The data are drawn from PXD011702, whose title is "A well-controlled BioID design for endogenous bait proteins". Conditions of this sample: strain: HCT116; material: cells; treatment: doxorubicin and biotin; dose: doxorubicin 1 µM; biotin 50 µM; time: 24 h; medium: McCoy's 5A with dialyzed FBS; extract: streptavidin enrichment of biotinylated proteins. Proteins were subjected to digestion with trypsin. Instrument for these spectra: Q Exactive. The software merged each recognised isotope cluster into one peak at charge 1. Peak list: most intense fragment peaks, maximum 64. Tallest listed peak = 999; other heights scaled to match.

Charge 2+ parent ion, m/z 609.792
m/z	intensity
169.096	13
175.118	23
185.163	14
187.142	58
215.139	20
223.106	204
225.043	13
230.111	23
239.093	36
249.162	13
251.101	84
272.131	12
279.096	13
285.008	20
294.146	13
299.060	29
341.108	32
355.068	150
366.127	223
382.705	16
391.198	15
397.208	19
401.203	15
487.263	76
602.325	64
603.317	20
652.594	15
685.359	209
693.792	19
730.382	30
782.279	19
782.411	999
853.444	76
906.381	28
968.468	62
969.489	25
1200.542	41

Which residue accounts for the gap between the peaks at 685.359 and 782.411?
The gap amounts to 97.052; the matching residue is proline (P) at residue mass 97.053.

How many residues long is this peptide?
Residue count: 12.

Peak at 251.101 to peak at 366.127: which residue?
Delta = 115.026; match: aspartate (D) (residue mass 115.027).

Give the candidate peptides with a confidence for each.
1. SYDAPPTPSGAR - very strong, 99%

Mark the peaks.
| m/z | ion |
|---|---|
| 782.411 | y8 |
| 366.127 | b3 |
| 685.359 | y7 |
| 223.106 | a2 |
| 251.101 | b2 |
| 853.444 | y9 |
| 487.263 | y5 |
| 968.468 | y10 |
| 175.118 | y1 |
| 382.705 | y8-H2O 2+ |
| 279.096 | internal YD |
| 169.096 | internal AP |

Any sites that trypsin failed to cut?
No missed sites.

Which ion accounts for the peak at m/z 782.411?
The identity of the m/z 782.411 peak is y8: the last 8 residues (PPTPSGAR), charge 1+.

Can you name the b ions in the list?
b2 and b3.